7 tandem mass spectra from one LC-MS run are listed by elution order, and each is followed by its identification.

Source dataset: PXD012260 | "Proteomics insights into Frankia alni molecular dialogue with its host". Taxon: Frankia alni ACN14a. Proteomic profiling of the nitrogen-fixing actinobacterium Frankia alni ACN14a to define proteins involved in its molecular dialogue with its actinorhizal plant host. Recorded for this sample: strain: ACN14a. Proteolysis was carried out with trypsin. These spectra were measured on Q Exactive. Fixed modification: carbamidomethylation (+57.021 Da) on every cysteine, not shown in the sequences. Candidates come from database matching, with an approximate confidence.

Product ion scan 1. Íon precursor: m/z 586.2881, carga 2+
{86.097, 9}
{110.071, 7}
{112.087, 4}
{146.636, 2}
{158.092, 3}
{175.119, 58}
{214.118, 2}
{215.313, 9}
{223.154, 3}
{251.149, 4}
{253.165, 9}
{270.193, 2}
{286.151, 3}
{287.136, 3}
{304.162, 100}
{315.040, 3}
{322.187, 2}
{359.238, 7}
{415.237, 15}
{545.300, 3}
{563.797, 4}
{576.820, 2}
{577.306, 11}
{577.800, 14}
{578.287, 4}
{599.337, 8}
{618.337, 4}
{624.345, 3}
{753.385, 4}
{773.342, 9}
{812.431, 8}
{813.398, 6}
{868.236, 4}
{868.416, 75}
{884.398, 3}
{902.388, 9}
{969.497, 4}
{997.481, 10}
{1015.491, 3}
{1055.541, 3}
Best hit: LREGPAEDER 99%
Matched intensity: 67%
Backbone bonds with an ion: 6 of 9
Stretches of unproven order: L1-R2, G4-A6
Assignments:
- 86.097: immonium L/I
- 112.087: immonium R-17
- 158.092: y1-17
- 175.119: y1
- 253.165: b2-17
- 270.193: b2
- 286.151: y2-18
- 287.136: y2-17
- 304.162: y2
- 624.345: b6
- 753.385: b7
- 773.342: y7
- 868.416: b8
- 902.388: y8

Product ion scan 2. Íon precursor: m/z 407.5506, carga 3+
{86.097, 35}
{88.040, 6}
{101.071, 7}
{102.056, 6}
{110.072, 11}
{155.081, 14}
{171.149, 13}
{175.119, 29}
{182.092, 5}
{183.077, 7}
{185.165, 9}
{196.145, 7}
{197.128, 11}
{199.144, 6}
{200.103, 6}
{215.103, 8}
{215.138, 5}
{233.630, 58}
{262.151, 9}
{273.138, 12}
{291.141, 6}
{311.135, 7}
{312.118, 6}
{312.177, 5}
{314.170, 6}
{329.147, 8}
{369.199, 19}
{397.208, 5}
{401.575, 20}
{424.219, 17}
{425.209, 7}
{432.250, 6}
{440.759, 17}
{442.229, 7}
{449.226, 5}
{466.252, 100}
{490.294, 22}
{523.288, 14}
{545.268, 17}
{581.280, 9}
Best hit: QAEIVVDPGHR 99%
Matched intensity: 74%
Backbone bonds with an ion: 8 of 10
Stretches of unproven order: Q1-A2
Assignments:
- 86.097: immonium L/I
- 88.040: immonium D
- 101.071: a1
- 102.056: immonium E
- 110.072: immonium H
- 155.081: internal-PG
- 171.149: internal-VV-28
- 175.119: y1
- 182.092: b2-18
- 183.077: b2-17
- 199.144: internal-VV
- 200.103: b2
- 215.103: internal-VD
- 233.630: y4^2
- 291.141: y5^2
- 311.135: b3-18
- 312.118: b3-17
- 312.177: y2
- 314.170: internal-AEI
- 329.147: b3
- 369.199: y3
- 424.219: b4-18
- 442.229: b4
- 449.226: y4-17
- 466.252: y4
- 523.288: b5-18
- 581.280: y5

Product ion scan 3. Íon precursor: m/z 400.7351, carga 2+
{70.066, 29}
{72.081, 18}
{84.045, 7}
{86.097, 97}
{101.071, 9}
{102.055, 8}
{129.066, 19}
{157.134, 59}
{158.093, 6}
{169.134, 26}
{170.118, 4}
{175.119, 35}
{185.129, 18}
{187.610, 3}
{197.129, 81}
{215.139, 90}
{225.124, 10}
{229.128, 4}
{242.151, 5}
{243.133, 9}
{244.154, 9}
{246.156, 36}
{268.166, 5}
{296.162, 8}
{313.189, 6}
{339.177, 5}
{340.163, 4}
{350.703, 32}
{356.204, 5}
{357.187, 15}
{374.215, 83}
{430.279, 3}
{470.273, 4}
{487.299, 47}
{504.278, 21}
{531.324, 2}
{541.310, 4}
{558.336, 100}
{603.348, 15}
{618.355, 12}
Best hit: EIALQAR 99%
Matched intensity: 71%
Backbone bonds with an ion: 5 of 6
Stretches of unproven order: E1-I2
Assignments:
- 84.045: immonium E-18
- 86.097: immonium L/I
- 101.071: immonium Q
- 102.055: a1
- 157.134: internal-IA-28
- 158.093: y1-17
- 175.119: y1
- 185.129: internal-IA
- 215.139: a2
- 225.124: b2-18
- 229.128: y2-17
- 242.151: internal-LQ
- 243.133: b2
- 244.154: y4^2
- 246.156: y2
- 296.162: b3-18
- 313.189: internal-ALQ
- 356.204: y3-18
- 357.187: y3-17
- 374.215: y3
- 470.273: y4-17
- 487.299: y4
- 541.310: y5-17
- 558.336: y5

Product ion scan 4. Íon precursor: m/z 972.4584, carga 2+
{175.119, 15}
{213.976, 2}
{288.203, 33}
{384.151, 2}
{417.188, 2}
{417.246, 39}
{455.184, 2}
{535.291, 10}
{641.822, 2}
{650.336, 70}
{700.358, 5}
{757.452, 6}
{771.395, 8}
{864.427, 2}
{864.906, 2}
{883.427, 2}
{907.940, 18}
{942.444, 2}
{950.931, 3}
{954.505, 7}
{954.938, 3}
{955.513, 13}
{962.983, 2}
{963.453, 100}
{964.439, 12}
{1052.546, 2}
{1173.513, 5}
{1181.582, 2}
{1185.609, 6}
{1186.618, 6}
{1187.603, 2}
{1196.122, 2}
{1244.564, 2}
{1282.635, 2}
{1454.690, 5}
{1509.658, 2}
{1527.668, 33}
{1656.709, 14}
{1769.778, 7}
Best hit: ESGGAAGDTEAARAPADELR 90%
Matched intensity: 82%
Backbone bonds with an ion: 9 of 19
Stretches of unproven order: G3-D8, T9-E10, A11-R13, P15-D17
Assignments:
- 175.119: y1
- 288.203: y2
- 384.151: b5-18
- 417.246: y3
- 455.184: b6-18
- 535.291: y10^2
- 641.822: y12-17^2
- 650.336: y12^2
- 700.358: y6
- 771.395: y7
- 864.427: y18^2
- 907.940: y19^2
- 963.453: precursor-18^2
- 1052.546: y10-17
- 1173.513: b13
- 1181.582: y11-17
- 1282.635: y12-17
- 1454.690: y14-17
- 1509.658: b17-18
- 1527.668: b17
- 1656.709: b18

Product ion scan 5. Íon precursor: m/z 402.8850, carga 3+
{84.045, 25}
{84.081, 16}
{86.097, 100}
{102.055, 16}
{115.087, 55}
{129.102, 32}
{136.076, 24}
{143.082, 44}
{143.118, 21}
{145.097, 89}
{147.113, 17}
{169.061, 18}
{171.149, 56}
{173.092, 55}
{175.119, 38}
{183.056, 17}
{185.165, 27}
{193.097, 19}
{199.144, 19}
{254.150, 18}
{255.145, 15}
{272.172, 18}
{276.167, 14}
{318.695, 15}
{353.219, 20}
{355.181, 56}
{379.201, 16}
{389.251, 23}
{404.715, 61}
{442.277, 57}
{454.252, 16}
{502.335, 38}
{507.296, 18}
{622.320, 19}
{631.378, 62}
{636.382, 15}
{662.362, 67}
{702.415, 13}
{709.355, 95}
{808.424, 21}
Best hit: EGLVVSDKMTK 99%
Matched intensity: 40%
Backbone bonds with an ion: 7 of 10
Stretches of unproven order: E1-L3, M9-T10
Assignments:
- 84.045: immonium E-18
- 84.081: immonium K-17
- 86.097: immonium L/I
- 102.055: a1
- 129.102: y1-18
- 147.113: y1
- 169.061: b2-18
- 254.150: y4^2
- 355.181: y6^2
- 379.201: y3
- 404.715: y7^2
- 454.252: y8^2
- 507.296: y4
- 622.320: y5
- 709.355: y6
- 808.424: y7

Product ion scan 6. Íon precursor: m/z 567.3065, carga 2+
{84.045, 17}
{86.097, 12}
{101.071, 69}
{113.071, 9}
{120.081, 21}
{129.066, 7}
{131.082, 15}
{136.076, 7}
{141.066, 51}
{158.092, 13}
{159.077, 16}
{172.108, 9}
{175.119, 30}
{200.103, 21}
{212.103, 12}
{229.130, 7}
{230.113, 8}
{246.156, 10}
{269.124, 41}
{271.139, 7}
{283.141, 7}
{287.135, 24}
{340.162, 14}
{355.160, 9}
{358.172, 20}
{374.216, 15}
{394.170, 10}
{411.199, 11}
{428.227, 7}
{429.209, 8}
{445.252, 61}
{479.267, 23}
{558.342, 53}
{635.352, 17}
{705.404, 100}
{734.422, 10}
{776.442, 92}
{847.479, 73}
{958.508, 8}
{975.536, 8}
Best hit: GTQAAFIAQAR 99%
Matched intensity: 90%
Backbone bonds with an ion: 9 of 10
Stretches of unproven order: G1-T2
Assignments:
- 84.045: immonium Q-17
- 86.097: immonium L/I
- 101.071: immonium Q
- 120.081: immonium F
- 131.082: a2
- 141.066: b2-18
- 158.092: y1-17
- 159.077: b2
- 172.108: internal-QA-28
- 175.119: y1
- 200.103: internal-QA
- 212.103: internal-TQ-18
- 229.130: y2-17
- 230.113: internal-TQ
- 246.156: y2
- 269.124: b3-18
- 271.139: internal-QAA
- 287.135: b3
- 340.162: b4-18
- 358.172: b4
- 374.216: y3
- 411.199: b5-18
- 428.227: y4-17
- 429.209: b5
- 445.252: y4
- 558.342: y5
- 705.404: y6
- 776.442: y7
- 847.479: y8
- 958.508: y9-17
- 975.536: y9

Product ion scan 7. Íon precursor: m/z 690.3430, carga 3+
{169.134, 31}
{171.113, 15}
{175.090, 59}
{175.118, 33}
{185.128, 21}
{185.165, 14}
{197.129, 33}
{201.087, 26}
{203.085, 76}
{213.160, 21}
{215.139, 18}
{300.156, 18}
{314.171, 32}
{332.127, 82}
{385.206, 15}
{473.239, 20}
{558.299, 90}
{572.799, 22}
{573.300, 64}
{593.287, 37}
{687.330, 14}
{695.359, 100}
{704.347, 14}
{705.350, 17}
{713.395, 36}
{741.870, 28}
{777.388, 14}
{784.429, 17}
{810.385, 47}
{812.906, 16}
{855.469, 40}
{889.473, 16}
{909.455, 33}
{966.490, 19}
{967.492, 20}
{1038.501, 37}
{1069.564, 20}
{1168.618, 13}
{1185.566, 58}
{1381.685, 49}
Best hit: MAELAATPVFEVDHPASQR 99%
Matched intensity: 71%
Backbone bonds with an ion: 13 of 18
Stretches of unproven order: M1-A2, P8-V9, P15-Q18
Assignments:
- 169.134: internal-PV-28
- 175.090: a2
- 175.118: y1
- 185.128: internal-LA
- 197.129: internal-PV
- 201.087: internal-AE
- 203.085: b2
- 314.171: internal-AEL
- 332.127: b3
- 385.206: internal-AELA
- 473.239: internal-PVFE
- 558.299: y5
- 593.287: y10^2
- 687.330: internal-PVFEVD
- 695.359: y6
- 741.870: y13^2
- 777.388: y14^2
- 810.385: y7
- 812.906: y15^2
- 909.455: y8
- 1038.501: y9
- 1185.566: y10
- 1381.685: y12